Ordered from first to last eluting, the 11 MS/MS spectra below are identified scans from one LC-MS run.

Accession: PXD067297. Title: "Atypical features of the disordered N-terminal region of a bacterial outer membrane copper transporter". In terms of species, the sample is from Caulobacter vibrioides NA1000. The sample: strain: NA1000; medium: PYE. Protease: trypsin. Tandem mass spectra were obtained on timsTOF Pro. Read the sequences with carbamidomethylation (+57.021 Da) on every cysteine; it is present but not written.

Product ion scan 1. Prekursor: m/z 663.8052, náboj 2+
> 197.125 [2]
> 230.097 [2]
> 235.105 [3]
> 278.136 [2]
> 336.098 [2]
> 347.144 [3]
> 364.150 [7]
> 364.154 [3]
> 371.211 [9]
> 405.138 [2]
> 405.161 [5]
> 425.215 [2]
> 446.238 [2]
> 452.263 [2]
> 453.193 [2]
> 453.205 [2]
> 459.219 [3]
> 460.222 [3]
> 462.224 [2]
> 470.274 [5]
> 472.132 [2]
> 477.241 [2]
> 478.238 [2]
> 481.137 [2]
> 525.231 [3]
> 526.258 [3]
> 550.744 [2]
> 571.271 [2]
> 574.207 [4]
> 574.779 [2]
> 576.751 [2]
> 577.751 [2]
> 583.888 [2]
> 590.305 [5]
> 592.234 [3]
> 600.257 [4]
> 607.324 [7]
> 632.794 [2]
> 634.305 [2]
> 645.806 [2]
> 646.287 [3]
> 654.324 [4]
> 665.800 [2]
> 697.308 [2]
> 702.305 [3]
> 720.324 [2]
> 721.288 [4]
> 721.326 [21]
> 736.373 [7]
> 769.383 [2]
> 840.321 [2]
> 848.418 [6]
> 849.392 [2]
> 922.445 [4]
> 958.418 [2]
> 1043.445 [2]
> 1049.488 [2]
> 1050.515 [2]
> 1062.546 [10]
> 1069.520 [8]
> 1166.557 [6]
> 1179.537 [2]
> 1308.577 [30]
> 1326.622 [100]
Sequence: CPFWEHVSHK (99%)
Identified fragments:
y4 470.274
y5 607.324
y6 736.373
y7 922.445
y8 1069.520
y9 1166.557
b3 405.161
b8 1043.445
y4-H2O 452.263
y5-NH3 590.305
y8-H2O 2+ 526.258
y9-H2O 2+ 574.779
a2 230.097
Probably co-isolated: FDTIKPSEEMK (2+), giving b3 364.150, y6 720.324, y7 848.418, y9 1062.546

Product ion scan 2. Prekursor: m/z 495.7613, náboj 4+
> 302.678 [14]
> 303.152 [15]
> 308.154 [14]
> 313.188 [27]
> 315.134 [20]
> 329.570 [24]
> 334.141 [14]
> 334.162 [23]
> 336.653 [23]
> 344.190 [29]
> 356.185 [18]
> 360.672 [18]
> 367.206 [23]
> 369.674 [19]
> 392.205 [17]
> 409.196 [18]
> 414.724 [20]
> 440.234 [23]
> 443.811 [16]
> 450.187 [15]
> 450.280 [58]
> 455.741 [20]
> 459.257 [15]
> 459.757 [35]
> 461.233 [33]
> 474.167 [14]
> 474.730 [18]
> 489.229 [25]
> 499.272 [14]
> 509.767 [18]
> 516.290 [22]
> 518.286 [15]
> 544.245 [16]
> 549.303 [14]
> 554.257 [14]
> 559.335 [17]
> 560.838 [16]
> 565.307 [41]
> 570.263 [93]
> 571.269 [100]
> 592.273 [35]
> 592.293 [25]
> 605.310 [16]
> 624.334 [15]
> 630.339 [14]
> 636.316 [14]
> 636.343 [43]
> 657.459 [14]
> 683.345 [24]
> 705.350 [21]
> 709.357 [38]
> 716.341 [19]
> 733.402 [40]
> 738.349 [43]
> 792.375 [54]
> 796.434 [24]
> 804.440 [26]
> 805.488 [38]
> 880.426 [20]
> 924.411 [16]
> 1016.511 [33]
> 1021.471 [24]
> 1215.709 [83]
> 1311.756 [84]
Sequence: LISDRPNPAPDAPADFRK (90%)
Identified fragments:
y3 450.280
y4 565.307
y5 636.343
y6 733.402
y6 2+ 367.206
y7 804.440
y9 1016.511
b7 796.434
b12 2+ 624.334

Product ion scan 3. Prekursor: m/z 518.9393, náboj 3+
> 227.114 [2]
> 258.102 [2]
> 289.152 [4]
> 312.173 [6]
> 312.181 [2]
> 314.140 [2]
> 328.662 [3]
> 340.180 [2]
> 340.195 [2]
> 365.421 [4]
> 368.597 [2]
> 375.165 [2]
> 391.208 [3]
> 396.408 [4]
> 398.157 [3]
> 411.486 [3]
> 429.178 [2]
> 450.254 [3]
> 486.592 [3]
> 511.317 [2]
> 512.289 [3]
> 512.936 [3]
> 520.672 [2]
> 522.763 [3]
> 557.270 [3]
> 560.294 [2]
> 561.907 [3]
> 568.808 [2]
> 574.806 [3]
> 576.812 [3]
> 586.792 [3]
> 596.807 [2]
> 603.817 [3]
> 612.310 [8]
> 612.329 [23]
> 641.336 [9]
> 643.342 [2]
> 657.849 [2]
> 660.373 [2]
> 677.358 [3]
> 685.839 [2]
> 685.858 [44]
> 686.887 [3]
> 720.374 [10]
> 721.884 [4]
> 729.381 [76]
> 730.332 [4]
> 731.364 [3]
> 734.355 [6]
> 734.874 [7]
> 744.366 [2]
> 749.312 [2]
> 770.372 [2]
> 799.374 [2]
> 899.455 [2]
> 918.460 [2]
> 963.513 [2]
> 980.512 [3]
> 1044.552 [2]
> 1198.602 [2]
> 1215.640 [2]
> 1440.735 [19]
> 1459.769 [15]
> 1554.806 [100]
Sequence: PSFSRPLEESLHR (99%)
Identified fragments:
y2 312.181
y4 512.289
y5 641.336
y6 770.372
y8 980.512
y9 2+ 568.808
y10 2+ 612.329
y11 2+ 685.858
y12 2+ 729.381
y5-H2O 2+ 312.173
y9-NH3 2+ 560.294
y10-NH3 2+ 603.817
y11-NH3 2+ 677.358
y12-NH3 1440.735
y12-H2O 2+ 720.374
b10-NH3 2+ 557.270
parent-H2O 3+ 512.936
FSR internal 391.208

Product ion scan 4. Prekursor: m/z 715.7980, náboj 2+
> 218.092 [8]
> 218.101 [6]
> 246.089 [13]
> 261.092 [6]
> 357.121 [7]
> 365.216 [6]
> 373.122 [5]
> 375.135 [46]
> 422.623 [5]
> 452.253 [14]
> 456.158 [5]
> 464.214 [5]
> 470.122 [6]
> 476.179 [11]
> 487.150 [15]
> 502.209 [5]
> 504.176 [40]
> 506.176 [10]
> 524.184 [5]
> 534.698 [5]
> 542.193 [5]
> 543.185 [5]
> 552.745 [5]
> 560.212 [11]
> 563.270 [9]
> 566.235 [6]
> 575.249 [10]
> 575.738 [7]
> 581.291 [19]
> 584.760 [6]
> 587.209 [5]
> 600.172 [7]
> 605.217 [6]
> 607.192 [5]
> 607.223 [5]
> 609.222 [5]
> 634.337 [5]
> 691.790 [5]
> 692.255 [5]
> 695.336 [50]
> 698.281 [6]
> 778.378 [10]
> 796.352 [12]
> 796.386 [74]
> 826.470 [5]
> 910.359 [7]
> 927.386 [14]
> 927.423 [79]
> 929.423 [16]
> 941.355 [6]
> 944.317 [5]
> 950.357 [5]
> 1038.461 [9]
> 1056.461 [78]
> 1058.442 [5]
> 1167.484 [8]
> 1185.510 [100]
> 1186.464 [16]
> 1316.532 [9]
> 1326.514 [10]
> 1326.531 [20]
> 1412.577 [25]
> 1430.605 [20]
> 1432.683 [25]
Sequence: NMEEMTNESFAK (99%)
Identified fragments:
y3 365.216
y4 452.253
y5 581.291
y6 695.336
y7 796.386
y8 927.423
y8 2+ 464.214
y9 1056.461
y10 1185.510
y11 1316.532
b2 246.089
b3 375.135
b4 504.176
y7-H2O 778.378
y9-H2O 1038.461
y10-H2O 1167.484
b3-H2O 357.121
b4-NH3 487.150
a2 218.092
a4 476.179
ME internal 261.092

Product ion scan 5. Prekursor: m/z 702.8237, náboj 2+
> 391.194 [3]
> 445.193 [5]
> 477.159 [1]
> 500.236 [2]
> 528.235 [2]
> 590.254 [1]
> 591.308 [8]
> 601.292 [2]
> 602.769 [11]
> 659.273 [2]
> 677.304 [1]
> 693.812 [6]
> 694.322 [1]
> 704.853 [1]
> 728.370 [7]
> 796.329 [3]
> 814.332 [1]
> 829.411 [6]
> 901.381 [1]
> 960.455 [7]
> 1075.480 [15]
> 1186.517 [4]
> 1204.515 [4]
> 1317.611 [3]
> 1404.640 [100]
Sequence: SLEDMTHSLSER (99%)
Identified fragments:
y3 391.194
y5 591.308
y6 728.370
y7 829.411
y8 960.455
y9 1075.480
y10 1204.515
y10 2+ 602.769
y11 1317.611
b4 445.193
b7 814.332
b8 901.381
y10-H2O 1186.517
b6-H2O 659.273
b7-H2O 796.329
parent-H2O 2+ 693.812
parent-NH3 2+ 694.322
parent 1404.640

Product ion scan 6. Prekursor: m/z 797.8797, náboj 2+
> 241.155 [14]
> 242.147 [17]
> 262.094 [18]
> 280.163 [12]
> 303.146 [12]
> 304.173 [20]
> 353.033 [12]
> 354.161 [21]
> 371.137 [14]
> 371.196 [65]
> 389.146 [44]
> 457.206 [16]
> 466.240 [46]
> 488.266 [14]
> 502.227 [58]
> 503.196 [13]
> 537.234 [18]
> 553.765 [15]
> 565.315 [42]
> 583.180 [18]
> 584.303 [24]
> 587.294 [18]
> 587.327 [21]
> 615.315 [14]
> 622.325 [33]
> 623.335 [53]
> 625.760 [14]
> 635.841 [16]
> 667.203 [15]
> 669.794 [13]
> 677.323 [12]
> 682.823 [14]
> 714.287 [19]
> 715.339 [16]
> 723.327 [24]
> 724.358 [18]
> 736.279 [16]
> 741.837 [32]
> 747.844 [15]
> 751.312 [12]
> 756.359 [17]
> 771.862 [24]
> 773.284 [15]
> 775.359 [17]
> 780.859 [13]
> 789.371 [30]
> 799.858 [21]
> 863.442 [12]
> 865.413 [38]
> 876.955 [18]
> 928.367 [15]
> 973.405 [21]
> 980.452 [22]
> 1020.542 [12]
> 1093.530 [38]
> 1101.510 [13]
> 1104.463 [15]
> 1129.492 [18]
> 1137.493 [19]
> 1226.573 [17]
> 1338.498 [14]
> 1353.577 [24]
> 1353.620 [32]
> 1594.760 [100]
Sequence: IQEMLDDQGVYAGR (99%)
Identified fragments:
y4 466.240
y5 565.315
y6 622.325
y8 865.413
y9 980.452
y10 1093.530
y12 1353.620
b2 242.147
b3 371.196
b4 502.227
b5 615.315
b3-NH3 354.161
parent-NH3 2+ 789.371
QEM-H2O internal 371.137
QEM internal 389.146

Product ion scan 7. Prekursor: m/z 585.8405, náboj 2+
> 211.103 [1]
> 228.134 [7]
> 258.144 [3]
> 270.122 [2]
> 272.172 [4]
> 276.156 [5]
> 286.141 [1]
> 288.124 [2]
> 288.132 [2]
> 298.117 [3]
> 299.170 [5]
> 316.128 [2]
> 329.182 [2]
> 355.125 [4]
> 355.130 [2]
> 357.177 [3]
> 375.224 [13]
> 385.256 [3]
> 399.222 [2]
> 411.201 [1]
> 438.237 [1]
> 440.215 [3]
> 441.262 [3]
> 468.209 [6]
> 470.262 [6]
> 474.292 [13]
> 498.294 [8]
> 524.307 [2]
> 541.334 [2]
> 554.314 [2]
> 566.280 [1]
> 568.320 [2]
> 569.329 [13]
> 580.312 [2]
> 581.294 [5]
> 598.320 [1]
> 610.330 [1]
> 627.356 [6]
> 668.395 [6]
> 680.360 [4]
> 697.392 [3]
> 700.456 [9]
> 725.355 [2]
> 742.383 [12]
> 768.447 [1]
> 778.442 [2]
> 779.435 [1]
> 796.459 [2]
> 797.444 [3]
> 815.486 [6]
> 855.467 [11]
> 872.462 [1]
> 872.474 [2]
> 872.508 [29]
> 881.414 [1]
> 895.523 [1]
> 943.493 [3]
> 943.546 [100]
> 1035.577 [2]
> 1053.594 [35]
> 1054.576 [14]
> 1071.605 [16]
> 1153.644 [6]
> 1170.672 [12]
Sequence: VQAGDLLVVEK (99%)
Identified fragments:
y2 276.156
y3 375.224
y4 474.292
y6 700.456
y7 815.486
y8 872.508
y9 943.546
y10 1071.605
b2 228.134
b3 299.170
b7 697.392
b8 796.459
b9 895.523
y2-H2O 258.144
y10-H2O 1053.594
y10-NH3 1054.576
b7-NH3 680.360
b8-H2O 778.442
b8-NH3 779.435
parent 1170.672
GDL internal 286.141
AGDL internal 357.177
GDLL internal 399.222
Probably co-isolated: EWLDQNLPR (2+), giving y2 272.172, b2 316.128, y3 385.256, y5 627.356, y6 742.383, y7 855.467

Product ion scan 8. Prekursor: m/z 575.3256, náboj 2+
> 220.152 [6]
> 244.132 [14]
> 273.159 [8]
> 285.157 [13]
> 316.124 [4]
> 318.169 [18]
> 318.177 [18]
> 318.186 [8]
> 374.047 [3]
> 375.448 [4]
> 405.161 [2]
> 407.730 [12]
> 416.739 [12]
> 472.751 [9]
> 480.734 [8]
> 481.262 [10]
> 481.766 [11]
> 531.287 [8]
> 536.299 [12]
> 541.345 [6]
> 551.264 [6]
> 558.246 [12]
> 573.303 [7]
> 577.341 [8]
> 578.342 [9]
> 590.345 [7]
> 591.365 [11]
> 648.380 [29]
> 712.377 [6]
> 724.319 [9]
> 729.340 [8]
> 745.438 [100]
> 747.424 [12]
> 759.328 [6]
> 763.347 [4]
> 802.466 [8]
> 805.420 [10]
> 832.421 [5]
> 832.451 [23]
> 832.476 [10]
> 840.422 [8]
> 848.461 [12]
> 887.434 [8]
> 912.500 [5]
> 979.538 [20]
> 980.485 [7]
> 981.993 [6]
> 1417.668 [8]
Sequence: AVFSPAFIAAR (99%)
Identified fragments:
y5 577.341
y6 648.380
y7 745.438
y8 832.476
y8 2+ 416.739
y9 979.538
b3 318.177
b6 573.303
y8-H2O 2+ 407.730
y9-H2O 2+ 481.262
y9-NH3 2+ 481.766
y10-NH3 2+ 531.287

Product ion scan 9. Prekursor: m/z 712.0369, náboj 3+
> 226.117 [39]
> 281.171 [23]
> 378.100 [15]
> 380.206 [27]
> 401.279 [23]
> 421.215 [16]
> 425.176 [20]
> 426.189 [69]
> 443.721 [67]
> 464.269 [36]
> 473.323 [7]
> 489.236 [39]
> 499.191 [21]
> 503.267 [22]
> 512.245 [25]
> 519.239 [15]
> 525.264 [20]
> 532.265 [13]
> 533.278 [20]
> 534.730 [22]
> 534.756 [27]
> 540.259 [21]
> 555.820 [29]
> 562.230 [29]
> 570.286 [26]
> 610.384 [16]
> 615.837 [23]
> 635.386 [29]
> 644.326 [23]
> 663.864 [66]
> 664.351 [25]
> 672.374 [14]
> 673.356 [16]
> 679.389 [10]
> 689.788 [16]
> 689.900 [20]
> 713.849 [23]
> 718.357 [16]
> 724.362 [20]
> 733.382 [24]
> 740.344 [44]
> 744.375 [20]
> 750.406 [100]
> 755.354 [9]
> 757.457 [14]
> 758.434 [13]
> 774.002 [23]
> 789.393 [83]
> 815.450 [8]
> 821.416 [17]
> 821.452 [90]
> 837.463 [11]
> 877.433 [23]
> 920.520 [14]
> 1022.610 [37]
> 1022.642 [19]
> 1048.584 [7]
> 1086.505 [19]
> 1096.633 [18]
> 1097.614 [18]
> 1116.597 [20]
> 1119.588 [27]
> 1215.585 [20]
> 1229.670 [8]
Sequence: VTFQGGAGAPEAQVADYALLR (90%)
Identified fragments:
y3 401.279
y5 635.386
y6 750.406
y7 821.452
y8 920.520
y9 1048.584
y12 2+ 673.356
b5 533.278
b8 718.357
b9 789.393
b12 1086.505
y6-NH3 733.382
y11-H2O 2+ 615.837
y12-H2O 2+ 664.351
y17-NH3 2+ 821.416
GAP internal 226.117
PEAQV internal 525.264

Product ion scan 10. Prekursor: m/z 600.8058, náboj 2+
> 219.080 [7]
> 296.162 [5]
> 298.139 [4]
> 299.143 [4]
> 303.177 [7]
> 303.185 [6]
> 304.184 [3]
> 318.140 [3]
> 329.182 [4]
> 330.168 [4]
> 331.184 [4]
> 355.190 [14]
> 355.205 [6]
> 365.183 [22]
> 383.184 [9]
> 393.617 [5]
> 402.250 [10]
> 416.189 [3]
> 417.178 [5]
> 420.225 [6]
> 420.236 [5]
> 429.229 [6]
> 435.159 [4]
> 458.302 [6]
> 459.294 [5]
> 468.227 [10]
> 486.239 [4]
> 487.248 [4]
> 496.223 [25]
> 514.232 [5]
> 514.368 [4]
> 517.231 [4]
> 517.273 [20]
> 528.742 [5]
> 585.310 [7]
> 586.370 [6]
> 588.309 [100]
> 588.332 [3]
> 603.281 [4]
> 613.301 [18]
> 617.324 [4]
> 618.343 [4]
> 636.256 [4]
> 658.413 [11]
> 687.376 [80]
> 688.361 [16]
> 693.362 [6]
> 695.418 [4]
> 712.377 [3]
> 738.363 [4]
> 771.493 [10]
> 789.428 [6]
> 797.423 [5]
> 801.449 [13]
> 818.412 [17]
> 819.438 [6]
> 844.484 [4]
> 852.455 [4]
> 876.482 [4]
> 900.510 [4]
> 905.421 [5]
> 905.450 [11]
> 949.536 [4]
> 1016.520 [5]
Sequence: [Gln->pyro-Glu]-QALSMVADVAGR (99%)
Identified fragments:
y3 303.177
y4 402.250
y5 517.273
y6 588.309
y7 687.376
y8 818.412
y9 905.450
b3 296.162
b5 514.232
b6 613.301
b4-H2O 365.183
b5-H2O 496.223
a5 486.239
SM internal 219.080
MVAD internal 417.178

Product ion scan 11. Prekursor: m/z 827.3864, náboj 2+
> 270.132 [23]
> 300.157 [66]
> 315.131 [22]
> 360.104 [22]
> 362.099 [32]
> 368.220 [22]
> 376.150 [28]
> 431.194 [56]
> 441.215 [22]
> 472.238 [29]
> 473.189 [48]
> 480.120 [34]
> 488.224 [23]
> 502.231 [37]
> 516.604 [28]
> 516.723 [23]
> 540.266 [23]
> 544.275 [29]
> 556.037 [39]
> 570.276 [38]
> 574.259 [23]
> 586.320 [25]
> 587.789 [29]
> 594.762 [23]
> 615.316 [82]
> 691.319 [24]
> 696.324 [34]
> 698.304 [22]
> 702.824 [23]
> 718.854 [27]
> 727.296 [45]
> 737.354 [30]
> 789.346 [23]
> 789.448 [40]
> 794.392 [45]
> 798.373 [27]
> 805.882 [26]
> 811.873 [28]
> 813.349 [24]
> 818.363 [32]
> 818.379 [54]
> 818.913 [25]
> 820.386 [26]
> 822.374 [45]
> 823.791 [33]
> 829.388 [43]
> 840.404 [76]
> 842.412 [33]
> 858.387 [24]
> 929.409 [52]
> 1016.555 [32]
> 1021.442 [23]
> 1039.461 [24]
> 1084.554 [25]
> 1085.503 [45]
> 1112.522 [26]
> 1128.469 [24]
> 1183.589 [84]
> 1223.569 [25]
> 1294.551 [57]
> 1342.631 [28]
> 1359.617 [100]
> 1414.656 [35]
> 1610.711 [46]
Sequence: GEIMLAGSGADDELIY (90%)
Identified fragments:
y10 1039.461
y12 1223.569
b3 300.157
b4 431.194
b5 544.275
b6 615.316
b14 1359.617
y7-H2O 820.386
y10-H2O 1021.442
b9-H2O 798.373
parent-H2O 2+ 818.379
DDE internal 360.104
DDEL internal 473.189